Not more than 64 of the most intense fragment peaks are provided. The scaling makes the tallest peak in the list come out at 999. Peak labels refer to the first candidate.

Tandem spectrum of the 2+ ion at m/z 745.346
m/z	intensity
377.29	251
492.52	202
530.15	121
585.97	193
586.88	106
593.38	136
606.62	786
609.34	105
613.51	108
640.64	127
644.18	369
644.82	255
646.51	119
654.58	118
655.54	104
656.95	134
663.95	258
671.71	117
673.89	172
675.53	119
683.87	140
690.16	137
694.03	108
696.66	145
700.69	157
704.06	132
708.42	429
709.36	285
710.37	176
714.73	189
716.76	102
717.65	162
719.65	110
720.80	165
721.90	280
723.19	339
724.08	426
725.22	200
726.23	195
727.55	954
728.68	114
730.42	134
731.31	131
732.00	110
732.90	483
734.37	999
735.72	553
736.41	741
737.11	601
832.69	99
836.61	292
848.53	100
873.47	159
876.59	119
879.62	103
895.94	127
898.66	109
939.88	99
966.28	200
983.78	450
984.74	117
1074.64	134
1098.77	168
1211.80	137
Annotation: 593.38 y6 | 708.42 y7 +D | 836.61 y8 +K | 983.78 y9 +F | 492.52 y9++ | 1098.77 y10 +D | 1211.80 y11 +L | 606.62 y11++ | 654.58 b5 | 644.18 b11++ | 879.62 b7-H2O | 736.41 p-H2O++ | 984.74 y9 isotope
Candidates: {"YDLDFKDQSSSGK": "very strong, 99%"}
Mods: none
Elemental formula: C64H96N16O25
Monoisotopic mass: 1488.6733 Da
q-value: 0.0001
Order taken from the database: Y1-D2, Q8-S11, G12-K13

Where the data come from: Biological source: Selaginella moellendorffii. Recorded for this sample: run type: fraction series; material: green tissue; extract: native protein extract, size exclusion chromatography; fraction: SEC fraction 26. Protease: trypsin. For these measurements the instrument was Orbitrap Fusion Lumos. Fragment masses are of low resolution, good to about 0.5 m/z.